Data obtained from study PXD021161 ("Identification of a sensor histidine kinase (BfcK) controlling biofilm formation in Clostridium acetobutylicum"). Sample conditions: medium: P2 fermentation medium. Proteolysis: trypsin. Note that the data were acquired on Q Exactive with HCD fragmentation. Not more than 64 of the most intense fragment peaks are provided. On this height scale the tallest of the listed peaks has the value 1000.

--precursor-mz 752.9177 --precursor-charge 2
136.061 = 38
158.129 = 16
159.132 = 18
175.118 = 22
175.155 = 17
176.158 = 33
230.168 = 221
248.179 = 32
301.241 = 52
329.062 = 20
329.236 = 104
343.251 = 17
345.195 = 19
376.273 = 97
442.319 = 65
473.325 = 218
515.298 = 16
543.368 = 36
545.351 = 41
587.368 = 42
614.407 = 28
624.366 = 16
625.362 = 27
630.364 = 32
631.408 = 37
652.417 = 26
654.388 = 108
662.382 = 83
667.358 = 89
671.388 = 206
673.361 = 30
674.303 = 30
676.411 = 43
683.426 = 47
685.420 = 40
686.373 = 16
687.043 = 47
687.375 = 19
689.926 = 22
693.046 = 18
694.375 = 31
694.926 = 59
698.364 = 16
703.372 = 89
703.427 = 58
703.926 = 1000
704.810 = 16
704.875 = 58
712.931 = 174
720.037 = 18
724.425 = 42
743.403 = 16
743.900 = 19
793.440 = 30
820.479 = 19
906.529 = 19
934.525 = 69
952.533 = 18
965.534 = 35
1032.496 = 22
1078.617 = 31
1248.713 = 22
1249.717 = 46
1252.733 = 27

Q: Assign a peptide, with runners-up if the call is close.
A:
- [TMT6plex]-VITAS[Phospho]HNPK[TMT6plex] 0.99

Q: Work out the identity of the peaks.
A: 230.168 whole tag; 301.241 a(1); 329.236 b(1); 376.273 y(1); 442.319 b(2); 473.325 y(2); 543.368 b(3); 587.368 y(3); 614.407 b(4); 683.426 b(5)-H3PO4; 703.926 p-H3PO4++; 724.425 y(4); 793.440 y(5)-H3PO4; 820.479 b(6)-H3PO4; 934.525 b(7)-H3PO4; 965.534 y(7)-H3PO4; 1032.496 b(7); 1078.617 y(8)-H3PO4

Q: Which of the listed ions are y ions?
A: y1, y2, y3 and y4.

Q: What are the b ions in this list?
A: b1, b2, b3, b4 and b7.

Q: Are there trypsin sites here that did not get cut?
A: Zero.

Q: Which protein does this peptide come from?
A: Phosphoglucomutase (CA_C2337, Q97GM9), residues 138 to 146.